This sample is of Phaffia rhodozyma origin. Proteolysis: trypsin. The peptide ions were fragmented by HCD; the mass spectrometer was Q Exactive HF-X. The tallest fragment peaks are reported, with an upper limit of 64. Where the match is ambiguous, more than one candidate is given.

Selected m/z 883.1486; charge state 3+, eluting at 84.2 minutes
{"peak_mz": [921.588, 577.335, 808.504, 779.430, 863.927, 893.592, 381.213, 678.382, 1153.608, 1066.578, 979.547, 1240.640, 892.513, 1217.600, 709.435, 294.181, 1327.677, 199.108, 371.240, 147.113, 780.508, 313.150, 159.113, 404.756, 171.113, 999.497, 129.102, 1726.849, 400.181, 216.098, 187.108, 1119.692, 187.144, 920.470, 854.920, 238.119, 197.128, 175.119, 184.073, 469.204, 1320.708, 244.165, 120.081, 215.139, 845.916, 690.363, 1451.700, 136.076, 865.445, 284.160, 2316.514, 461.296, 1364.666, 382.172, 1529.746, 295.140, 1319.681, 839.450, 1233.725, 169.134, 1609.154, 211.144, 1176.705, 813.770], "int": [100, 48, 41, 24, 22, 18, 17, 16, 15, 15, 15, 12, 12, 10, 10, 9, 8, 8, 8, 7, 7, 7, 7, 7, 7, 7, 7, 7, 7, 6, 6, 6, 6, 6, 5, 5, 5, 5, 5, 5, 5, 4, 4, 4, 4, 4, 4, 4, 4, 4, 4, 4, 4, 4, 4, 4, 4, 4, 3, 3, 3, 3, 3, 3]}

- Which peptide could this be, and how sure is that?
  TIRPLAGVLPTGGSSSSSSLTTPVSFK - confident, 99%

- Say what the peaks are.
  b9 (921.588) | y5 (577.335) | b8 (808.504) | y7 (779.430) | y18^2+ (863.927) | a9 (893.592) | y3 (381.213) | y6 (678.382) | y11 (1153.608) | y10 (1066.578) | y9 (979.547) | y12 (1240.640) | y8 (892.513) | b7 (709.435) | y2 (294.181) | y13 (1327.677) | int(PT) (199.108) | b3 (371.240) | y1 (147.113) | a8 (780.508) | int(PTGG) (313.150) | int(VS-CO) (159.113) | b8^2+ (404.756) | int(PT-CO) (171.113) | y1-H2O (129.102) | y18 (1726.849) | int(PTGGS) (400.181) | int(TGG) (216.098) | int(VS) (187.108) | b11 (1119.692) | a2 (187.144) | y19^2+ (920.470) | y18-H2O^2+ (854.920) | b2-H2O (197.128) | imm. F (120.081) | b2 (215.139) | int(PVS) (284.160) | b9^2+ (461.296) | b13 (1233.725) | int(PL) (211.144) | b12 (1176.705)

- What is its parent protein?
  Cmgc clk protein kinase (A0A0F7SR72), residues 62 to 88.

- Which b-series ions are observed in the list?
  b2, b3, b7, b8, b9, b11, b12 and b13.

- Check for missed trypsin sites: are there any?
  Missed sites: 0.

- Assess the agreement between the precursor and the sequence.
  Theory gives m/z 883.1482; the error is then +0.4 ppm.